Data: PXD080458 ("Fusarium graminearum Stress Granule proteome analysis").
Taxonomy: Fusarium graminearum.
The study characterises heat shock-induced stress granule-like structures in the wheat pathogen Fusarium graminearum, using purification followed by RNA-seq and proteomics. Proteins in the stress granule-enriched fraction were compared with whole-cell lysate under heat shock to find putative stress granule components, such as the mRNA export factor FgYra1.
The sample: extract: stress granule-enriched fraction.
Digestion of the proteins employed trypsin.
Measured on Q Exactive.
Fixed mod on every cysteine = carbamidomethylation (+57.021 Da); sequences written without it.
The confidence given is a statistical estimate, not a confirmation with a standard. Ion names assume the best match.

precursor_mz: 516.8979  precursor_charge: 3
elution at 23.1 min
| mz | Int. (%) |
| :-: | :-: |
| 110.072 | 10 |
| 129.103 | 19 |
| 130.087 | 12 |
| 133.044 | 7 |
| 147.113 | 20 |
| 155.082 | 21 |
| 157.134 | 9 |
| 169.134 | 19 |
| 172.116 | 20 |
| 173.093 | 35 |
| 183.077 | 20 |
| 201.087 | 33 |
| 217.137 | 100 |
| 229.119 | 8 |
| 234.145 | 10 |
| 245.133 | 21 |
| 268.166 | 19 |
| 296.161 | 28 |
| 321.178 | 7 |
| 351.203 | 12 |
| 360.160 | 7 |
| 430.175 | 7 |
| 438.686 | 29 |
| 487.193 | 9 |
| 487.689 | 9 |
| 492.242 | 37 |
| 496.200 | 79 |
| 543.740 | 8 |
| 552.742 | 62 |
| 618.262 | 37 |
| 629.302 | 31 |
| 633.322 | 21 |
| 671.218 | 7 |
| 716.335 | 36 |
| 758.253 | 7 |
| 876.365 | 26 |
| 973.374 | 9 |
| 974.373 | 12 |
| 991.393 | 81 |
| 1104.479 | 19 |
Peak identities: internal IM-CO (217.14) | y(9) (991.39) | y(9)²⁺ (496.20) | y(10)²⁺ (552.74) | y(5) (492.24) | y(11)²⁺ (618.26) | y(7) (716.34) | a(2) (173.09) | b(2) (201.09) | y(6) (629.30) | y(8)²⁺ (438.69) | b(3)-H2O (296.16) | y(8) (876.37) | internal IM (245.13) | y(1) (147.11) | b(2)-H2O (183.08) | y(10) (1104.48) | y(1)-H2O (129.10) | y(9)-NH3 (974.37) | y(1)-NH3 (130.09) | immonium H (110.07) | y(2) (234.15) | y(9)-NH3²⁺ (487.69) | y(9)-H2O (973.37) | y(9)-H2O²⁺ (487.19) | y(10)-H2O²⁺ (543.74) | internal ID (229.12) | y(3) (321.18) | internal MID (360.16) | y(8)-NH3²⁺ (430.18) | immonium C(cam) (133.04)
Potential peptides:
- EAIMIDCSHGNSSK [very strong, 99%]
Calculated mass: 1547.6708 Da; Intensity explained: 86%; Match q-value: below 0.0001; Species: Gibberella zeae; Observed mass: 1547.672 Da; Order not fixed by the main ion series: E1-A2, G10-N11